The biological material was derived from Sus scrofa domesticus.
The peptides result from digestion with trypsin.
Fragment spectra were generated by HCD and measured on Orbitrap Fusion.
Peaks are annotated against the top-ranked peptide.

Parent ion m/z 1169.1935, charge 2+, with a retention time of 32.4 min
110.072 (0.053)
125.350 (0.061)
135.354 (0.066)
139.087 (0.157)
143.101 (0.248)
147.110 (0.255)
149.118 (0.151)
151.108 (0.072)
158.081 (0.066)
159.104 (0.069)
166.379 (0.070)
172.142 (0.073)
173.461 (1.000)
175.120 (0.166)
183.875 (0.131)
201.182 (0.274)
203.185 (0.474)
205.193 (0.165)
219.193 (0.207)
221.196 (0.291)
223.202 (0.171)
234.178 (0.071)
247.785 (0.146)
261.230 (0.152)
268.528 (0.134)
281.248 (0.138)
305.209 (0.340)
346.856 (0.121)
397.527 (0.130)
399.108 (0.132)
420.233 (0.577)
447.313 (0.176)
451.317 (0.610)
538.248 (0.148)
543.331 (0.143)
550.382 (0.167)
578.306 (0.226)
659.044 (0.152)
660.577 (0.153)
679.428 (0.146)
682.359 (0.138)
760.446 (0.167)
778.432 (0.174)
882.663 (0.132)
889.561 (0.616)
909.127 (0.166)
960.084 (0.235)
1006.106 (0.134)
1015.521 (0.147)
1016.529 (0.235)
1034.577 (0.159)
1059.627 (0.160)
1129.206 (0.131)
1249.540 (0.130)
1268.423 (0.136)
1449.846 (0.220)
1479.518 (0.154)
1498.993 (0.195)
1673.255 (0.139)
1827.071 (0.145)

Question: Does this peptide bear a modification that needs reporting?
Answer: Yes. Modification(s): an iTRAQ 8-plex tag on the N-terminus, an iTRAQ 8-plex tag on K8 and an iTRAQ 8-plex tag on K13.

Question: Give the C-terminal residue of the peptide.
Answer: Lysine (K)

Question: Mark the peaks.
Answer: 451.317 y1 +K(+304.21), 550.382 y2 +V, 679.428 y3 +E, 889.561 y5 +PI, 420.233 b1 +(+304.21)-D, 578.306 b3 +SA, 778.432 b5 +LS, 1016.529 b7 +TH, 110.072 Imm-H, 305.209 whole tag

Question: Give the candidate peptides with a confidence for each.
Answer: (+304.21)-DSALSTHK(+304.21)PIEVK(+304.21)
Certainty: 99%

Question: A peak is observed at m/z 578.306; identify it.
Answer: The peak at m/z 578.306 is b3: the first 3 residues (DSA), charge 1+.

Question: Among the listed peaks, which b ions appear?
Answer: b1, b3, b5 and b7.

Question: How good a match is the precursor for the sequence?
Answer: The error is -4.6 ppm, given a calculated m/z of 1169.1989.